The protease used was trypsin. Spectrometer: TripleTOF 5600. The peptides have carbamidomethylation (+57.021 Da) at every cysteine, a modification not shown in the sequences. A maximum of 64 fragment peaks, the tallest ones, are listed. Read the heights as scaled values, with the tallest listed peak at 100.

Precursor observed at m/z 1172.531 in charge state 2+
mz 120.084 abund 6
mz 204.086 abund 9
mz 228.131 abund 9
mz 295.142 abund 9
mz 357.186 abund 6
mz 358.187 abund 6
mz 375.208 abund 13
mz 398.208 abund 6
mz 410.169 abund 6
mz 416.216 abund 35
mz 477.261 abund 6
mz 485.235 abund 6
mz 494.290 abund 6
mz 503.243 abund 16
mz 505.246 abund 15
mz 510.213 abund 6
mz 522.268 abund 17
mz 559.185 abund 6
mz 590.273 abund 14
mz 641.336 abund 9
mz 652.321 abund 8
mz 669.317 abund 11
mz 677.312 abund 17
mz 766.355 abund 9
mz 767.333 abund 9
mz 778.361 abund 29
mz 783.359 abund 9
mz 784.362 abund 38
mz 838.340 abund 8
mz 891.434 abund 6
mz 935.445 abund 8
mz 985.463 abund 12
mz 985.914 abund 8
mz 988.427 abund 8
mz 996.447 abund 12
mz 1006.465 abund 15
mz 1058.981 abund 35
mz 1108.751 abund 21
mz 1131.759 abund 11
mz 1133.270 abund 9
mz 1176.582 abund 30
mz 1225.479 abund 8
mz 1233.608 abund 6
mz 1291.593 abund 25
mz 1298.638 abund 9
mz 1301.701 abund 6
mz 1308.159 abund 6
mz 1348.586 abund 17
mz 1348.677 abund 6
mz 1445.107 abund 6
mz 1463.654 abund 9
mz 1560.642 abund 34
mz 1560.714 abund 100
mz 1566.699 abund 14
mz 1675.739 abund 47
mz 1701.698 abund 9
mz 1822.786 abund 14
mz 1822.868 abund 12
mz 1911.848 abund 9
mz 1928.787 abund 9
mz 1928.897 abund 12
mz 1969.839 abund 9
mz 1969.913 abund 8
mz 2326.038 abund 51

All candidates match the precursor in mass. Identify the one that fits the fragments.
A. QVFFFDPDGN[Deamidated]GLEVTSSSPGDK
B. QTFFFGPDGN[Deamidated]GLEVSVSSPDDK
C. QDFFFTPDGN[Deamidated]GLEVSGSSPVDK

Answer A: QVFFFDPDGN[Deamidated]GLEVTSSSPGDK.

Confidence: confident, 99%
Fragment matches:
1560.714	y16
1675.739	y17
784.362	b6
416.216	y4
1058.981	y20²⁺
1176.582	y12
778.361	y8
1291.593	y13
522.268	b4
677.312	y7
503.243	y5
505.246	b4-NH3
1006.465	y10
590.273	y6
1566.699	b14
1822.786	y18
375.208	b3
996.447	b8
228.131	b2
1463.654	y15
295.142	internal FF
766.355	b6-H2O
767.333	b6-NH3
1911.848	b18-NH3
1969.839	y19
652.321	b5-NH3
357.186	b3-H2O
398.208	y4-H2O
410.169	internal FFD
485.235	y5-H2O